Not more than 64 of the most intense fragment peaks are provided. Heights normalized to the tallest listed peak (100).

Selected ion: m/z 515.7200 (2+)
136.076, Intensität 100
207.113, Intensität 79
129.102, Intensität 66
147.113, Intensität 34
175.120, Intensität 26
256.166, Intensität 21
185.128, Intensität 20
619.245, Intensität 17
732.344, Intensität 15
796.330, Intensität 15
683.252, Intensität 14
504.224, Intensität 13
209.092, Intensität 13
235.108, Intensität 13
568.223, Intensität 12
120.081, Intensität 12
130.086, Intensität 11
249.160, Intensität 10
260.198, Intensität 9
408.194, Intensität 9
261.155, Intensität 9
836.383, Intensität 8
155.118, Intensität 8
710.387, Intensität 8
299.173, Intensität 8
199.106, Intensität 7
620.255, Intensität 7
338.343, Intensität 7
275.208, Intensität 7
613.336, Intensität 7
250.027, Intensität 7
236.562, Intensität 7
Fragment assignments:
m/z 136.076: Y immonium
m/z 207.113: a2
m/z 129.102: y1-18
m/z 147.113: y1
m/z 796.330: y6
m/z 683.252: y5
m/z 504.224: y4-64
m/z 235.108: b2
m/z 568.223: y4
m/z 130.086: y1-17
m/z 408.194: y3
m/z 261.155: y2
Ranked matches:
1. AYIDC(cam)M(ox)NK (0.99)
Modifications: carbamidomethylation on C5 and oxidation on M6 | Chemical formula: C42H67N11O15S2 | Theoretical neutral mass: 1029.4260 Da | Precursor error: -0.5 ppm | Intensity explained: 63% | Cleavages seen: 6 of 7 | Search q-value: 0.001 | Precursor neutral mass: 1029.425 Da

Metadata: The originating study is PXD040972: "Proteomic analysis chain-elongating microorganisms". Experimental condition: organism: Clostridium kluyveri-dominated enrichment culture; material: cell pellet; medium: mineral medium. The protease used was trypsin. Tandem mass spectra were obtained on Q Exactive by means of HCD fragmentation.